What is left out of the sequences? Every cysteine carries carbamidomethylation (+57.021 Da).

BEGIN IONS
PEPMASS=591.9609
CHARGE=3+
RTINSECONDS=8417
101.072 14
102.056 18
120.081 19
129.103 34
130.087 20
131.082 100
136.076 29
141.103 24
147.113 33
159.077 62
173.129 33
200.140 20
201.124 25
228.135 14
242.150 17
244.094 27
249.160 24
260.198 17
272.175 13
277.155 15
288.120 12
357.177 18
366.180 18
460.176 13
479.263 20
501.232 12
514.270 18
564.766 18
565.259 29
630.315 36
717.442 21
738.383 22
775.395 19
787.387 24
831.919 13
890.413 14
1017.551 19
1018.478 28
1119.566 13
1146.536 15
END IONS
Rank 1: SAENILQQDFCHAIK (almost certain, 99%)
Modified residues: only the fixed ones
Intensity explained: 64%
Species: Homo sapiens
Annotation: 101.072 = Q immonium, 102.056 = E immonium, 120.081 = F immonium, 129.103 = y1-H2O, 130.087 = y1-NH3, 131.082 = a2, 147.113 = y1, 159.077 = b2, 200.140 = internal NI-CO, 228.135 = internal NI, 242.150 = internal LQ, 244.094 = internal EN, 260.198 = y2, 288.120 = b3, 357.177 = internal ENI, 501.232 = y8-NH3²⁺, 564.766 = y9-H2O²⁺, 565.259 = y9-NH3²⁺, 630.315 = y10²⁺, 738.383 = b7-H2O, 775.395 = y6, 1018.478 = y8, 1146.536 = b10

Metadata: Organism of origin: Homo sapiens. Fragmentation method: HCD.